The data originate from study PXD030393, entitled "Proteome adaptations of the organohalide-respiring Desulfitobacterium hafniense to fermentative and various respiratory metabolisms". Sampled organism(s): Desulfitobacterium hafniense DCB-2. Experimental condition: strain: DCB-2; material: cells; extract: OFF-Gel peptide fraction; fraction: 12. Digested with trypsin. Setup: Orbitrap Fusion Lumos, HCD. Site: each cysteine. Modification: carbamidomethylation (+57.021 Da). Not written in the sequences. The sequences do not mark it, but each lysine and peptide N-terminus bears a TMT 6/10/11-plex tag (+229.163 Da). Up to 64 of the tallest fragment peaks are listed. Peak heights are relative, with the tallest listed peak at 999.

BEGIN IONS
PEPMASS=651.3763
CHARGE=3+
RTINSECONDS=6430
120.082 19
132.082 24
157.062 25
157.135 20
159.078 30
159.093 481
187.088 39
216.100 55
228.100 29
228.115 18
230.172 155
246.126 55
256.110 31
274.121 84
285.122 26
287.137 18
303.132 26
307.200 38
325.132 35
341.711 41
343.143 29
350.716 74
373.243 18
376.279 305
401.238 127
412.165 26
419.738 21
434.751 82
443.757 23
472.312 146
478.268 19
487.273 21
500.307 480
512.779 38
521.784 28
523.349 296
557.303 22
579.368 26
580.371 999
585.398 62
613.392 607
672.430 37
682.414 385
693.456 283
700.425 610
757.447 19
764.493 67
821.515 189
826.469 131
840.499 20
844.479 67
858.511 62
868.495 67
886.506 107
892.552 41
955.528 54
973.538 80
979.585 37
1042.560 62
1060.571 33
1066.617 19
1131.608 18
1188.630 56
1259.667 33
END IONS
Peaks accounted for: y1 +K = 376.279, y2 +F = 523.349, y3 +G = 580.371, y4 +L = 693.456, y5 +A = 764.493, y6 +G = 821.515, y7 +A = 892.552, y8 +S = 979.585, y9 +S = 1066.617, b2 +GN = 401.238, b3 +V = 500.307, b4 +I = 613.392, b5 +S = 700.425, b6 +W = 886.506, b7 +S = 973.538, b8 +S = 1060.571, b9 +A = 1131.608, b10 +G = 1188.630, b11 +A = 1259.667, b5-18 = 682.414, b6-18 = 868.495, b7-18 = 955.528, b8-18 = 1042.560, a2 = 373.243, a3 = 472.312, a4 = 585.398, a5 = 672.430, a6 = 858.511, internal-SA = 159.078, internal-SAG = 216.100, internal-SW-28 = 246.126, internal-SW-18 = 256.110, internal-SW = 274.121, internal-SAGA = 287.137, internal-SSAG = 303.132, imm F = 120.082, imm W = 159.093, cleaved tag = 230.172
Peptide matches:
1) GNVISWSSAGALGFK: firm
Mods: only the fixed ones | Theoretical neutral mass: 1951.0933 Da | Bonds covered: 13 of 14 | Observed mass: 1951.107 Da | Residues the ladder does not order: G1-N2